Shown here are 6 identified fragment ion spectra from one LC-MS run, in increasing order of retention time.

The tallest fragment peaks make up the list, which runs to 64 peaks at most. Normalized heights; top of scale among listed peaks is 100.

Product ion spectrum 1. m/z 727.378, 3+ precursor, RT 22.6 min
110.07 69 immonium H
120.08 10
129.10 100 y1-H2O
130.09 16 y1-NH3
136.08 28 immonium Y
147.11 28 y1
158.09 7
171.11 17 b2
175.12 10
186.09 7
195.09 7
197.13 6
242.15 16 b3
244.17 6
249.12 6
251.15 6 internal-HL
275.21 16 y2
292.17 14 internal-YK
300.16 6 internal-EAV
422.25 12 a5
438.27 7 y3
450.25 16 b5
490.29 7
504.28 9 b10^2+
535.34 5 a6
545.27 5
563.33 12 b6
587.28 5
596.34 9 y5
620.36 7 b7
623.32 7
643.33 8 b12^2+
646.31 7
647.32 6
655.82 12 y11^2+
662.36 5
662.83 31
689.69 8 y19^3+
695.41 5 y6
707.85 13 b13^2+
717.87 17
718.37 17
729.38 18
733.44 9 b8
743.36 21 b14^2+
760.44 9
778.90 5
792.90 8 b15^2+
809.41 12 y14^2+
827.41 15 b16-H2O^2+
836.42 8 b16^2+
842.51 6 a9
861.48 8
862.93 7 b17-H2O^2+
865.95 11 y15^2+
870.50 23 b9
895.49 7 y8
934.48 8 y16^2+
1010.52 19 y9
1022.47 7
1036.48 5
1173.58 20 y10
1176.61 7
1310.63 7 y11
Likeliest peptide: LGAAHLGLHHYDEAVSAYKK
Probability correct: 99%
Modified residues: none
Order not fixed by the main ion series: none

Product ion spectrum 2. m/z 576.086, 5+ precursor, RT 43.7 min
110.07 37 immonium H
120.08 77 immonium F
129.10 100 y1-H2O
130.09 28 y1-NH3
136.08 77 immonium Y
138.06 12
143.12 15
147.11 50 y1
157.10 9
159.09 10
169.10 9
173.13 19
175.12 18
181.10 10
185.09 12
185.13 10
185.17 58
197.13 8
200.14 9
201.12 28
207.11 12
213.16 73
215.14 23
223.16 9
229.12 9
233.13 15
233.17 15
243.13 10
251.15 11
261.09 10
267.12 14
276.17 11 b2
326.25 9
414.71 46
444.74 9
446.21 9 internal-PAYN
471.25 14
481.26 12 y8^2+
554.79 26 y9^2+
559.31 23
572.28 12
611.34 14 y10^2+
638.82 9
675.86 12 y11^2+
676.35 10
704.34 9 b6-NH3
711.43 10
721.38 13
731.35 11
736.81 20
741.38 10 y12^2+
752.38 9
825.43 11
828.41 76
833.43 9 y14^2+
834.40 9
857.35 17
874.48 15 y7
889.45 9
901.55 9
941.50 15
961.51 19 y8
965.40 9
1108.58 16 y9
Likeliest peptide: FKPAYNPYTEPSMEIFSYHEGLKK
Probability correct: 90%
Modified residues: none
Order not fixed by the main ion series: F1-K2, P3-E10, P11-S12, Y18-K23

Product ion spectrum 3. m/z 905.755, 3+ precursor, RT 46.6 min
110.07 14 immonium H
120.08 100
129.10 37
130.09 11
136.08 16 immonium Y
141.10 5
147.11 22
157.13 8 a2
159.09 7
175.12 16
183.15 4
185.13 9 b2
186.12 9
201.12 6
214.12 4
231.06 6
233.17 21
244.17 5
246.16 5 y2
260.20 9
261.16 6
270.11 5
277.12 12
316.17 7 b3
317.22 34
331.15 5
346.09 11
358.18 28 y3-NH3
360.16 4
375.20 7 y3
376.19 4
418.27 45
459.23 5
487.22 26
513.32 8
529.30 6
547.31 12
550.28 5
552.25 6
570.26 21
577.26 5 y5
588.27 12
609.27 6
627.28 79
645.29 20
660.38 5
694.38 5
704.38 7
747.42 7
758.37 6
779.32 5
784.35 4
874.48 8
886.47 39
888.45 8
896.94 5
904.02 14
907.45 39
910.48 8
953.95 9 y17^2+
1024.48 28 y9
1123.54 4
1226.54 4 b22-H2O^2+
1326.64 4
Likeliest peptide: AIMAQYMPLDSQNEVPNHVSDERA
Probability correct: 90%
Modified residues: none
Order not fixed by the main ion series: A1-I2, A4-M7, P8-V15, P16-V19, S20-D21, R23-A24

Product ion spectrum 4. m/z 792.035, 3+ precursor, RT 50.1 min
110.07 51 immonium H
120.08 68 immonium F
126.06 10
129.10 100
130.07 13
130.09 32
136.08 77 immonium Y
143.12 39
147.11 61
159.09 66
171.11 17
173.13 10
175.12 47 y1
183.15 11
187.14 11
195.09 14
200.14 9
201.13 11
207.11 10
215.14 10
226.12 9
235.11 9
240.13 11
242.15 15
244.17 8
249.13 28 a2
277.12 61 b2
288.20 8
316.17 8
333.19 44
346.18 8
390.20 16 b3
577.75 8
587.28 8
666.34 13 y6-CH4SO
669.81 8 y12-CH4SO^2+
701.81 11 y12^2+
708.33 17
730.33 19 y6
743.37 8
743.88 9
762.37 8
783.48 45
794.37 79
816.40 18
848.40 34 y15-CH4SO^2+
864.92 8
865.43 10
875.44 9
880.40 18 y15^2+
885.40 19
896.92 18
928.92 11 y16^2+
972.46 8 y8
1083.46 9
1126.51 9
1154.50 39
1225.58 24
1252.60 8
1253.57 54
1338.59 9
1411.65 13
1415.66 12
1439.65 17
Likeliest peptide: FELQPPPYPM(+15.99)DALEPHM(+15.99)SSR
Probability correct: 90%
Modified residues: oxidation on M10 and oxidation on M17
Order not fixed by the main ion series: F1-E2, P6-Y8, P9-A12, L13-E14, P15-S19

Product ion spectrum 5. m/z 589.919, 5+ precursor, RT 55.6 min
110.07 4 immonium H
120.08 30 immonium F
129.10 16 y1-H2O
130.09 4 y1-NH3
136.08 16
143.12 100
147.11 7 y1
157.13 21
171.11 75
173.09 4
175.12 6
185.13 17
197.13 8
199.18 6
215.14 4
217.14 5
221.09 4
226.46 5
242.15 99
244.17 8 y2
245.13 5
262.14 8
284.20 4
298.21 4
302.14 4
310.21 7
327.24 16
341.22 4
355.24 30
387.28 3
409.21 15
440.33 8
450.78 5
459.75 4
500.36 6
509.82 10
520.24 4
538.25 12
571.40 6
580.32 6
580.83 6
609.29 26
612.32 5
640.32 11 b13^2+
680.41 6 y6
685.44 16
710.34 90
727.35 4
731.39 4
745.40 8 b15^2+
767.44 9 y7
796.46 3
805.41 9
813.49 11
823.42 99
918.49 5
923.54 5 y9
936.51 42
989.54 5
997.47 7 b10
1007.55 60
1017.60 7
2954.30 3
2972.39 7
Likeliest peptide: AARPVDNGDTKPGPIPFFAAGVSSVIHPK
Probability correct: 90%
Modified residues: none
Order not fixed by the main ion series: A1-T10, K11-G13, P14-I15, P16-A20, G21-V22, S24-H27
Probably co-isolated: GIALLTAEFDK/2 at m/z 589.33, with b2 171.11, b3 242.15, y2 262.14, b4 355.24, y3 409.21, y4 538.25, y5 609.29, y6 710.34, y7 823.42, y8 936.51, y9 1007.55

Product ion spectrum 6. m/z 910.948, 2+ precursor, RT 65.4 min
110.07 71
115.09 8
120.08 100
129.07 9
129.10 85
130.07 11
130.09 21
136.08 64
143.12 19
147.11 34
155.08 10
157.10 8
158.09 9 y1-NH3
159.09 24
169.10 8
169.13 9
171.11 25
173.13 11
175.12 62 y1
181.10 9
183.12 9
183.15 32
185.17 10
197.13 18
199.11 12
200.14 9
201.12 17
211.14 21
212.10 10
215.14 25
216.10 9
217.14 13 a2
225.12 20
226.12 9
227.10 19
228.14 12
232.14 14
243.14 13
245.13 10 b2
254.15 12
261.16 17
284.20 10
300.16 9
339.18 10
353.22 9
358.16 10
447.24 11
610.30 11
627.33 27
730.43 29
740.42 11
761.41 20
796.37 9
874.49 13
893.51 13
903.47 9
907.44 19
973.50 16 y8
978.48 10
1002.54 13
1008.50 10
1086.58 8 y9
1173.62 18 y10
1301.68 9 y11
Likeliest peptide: MLGSMQSIEEEVQALR
Probability correct: 90%
Modified residues: none
Order not fixed by the main ion series: M1-L2, G3-M5, E9-L15

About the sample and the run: Protease: trypsin. Peptide fragmentation: HCD.